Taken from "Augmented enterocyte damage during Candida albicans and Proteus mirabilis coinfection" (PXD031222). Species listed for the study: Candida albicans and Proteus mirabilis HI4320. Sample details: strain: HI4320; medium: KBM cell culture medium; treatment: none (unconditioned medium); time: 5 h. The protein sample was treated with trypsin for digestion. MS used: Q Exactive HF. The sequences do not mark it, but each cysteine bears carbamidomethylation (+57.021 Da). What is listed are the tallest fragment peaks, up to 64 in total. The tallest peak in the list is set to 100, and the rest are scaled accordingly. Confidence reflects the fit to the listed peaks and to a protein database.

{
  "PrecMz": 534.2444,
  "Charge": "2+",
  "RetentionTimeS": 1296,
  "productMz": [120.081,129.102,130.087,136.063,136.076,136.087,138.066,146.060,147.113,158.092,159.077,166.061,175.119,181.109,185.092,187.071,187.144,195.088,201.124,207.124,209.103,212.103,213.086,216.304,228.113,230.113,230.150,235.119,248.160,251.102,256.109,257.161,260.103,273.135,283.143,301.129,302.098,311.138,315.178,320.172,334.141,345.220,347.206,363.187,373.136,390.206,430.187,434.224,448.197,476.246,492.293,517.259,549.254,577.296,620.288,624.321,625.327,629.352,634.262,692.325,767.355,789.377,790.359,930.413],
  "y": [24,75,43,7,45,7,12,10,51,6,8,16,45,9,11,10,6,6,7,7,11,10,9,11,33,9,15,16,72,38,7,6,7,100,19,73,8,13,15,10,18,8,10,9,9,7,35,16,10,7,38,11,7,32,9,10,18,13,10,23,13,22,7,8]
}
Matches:
1. HYFADADTK, probability 99%
Modified residues: none; Elemental formula: C48H66N12O16; Calculated mass: 1066.4720 Da; Intensity explained: 57%; Observed mass: 1066.474 Da; Order not fixed by the main ion series: none
Peak labels: [(120.081, "Imm-F"), (129.102, "y1-H2O"), (130.087, "y1-NH3"), (136.076, "Imm-Y"), (147.113, "y1"), (159.077, "internal-AD-CO"), (187.071, "internal-AD"), (209.103, "y4-NH3 2+"), (230.150, "y2-H2O"), (248.160, "y2"), (273.135, "a2"), (283.143, "internal-YF-CO"), (301.129, "b2"), (302.098, "internal-DAD"), (311.138, "internal-YF"), (334.141, "internal-FAD"), (363.187, "y3"), (373.136, "internal-ADAD"), (430.187, "b3-H2O"), (434.224, "y4"), (448.197, "b3"), (549.254, "y5"), (620.288, "y6"), (634.262, "b5"), (767.355, "y7"), (930.413, "y8")]
Likely interfering peptide: DYPDTEATR [z=2] - y1 175.119, y3 347.206, y4 476.246, y5 577.296, y6 692.325, y7 789.377